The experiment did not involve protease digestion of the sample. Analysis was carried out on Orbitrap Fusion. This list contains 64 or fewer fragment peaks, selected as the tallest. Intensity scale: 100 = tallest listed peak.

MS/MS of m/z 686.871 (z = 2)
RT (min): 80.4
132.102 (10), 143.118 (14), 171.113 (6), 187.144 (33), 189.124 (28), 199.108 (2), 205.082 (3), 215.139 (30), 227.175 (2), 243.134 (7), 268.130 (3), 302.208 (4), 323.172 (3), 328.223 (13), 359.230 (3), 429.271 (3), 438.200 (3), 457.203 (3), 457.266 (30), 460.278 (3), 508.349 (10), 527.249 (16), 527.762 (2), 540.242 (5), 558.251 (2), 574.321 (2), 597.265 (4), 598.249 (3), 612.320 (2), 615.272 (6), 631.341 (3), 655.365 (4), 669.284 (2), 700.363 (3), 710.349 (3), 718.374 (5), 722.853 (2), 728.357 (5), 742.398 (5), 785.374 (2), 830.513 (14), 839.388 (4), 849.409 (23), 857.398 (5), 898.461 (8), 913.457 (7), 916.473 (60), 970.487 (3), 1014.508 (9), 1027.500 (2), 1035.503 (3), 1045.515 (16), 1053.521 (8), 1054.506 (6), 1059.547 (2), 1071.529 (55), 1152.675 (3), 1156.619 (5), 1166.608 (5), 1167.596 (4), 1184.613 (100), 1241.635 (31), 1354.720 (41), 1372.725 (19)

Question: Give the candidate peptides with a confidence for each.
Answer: TIIEPTSGNTGIGL
P(correct): 99%

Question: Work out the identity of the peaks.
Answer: y1 (132.102), y2-H2O (171.113), a2 (187.144), y2 (189.124), PT internal (199.108), b2 (215.139), II internal (227.175), IE internal (243.134), y3 (302.208), b3 (328.223), y4 (359.230), a4 (429.271), PTSGN internal (457.203), b4 (457.266), y5 (460.278), PTSGNT internal (558.251), y6 (574.321), y7 (631.341), b6 (655.365), y8-H2O (700.363), y8 (718.374), b7 (742.398), y10-H2O (898.461), b9 (913.457), y10 (916.473), b10 (1014.508), y11-H2O (1027.500), y11 (1045.515), b11-H2O (1053.521), b11-NH3 (1054.506), b11 (1071.529), a12 (1156.619), b12-H2O (1166.608), b12-NH3 (1167.596), b12 (1184.613), b13 (1241.635), prec (1372.725)

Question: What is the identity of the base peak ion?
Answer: mz=1184.613; ion=b12; description=the first 12 residues (TIIEPTSGNTGI), charge 1+

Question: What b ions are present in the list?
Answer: b2, b3, b4, b6, b7, b9, b10, b11, b12 and b13.

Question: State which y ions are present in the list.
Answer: y1, y2, y3, y4, y5, y6, y7, y8, y10 and y11.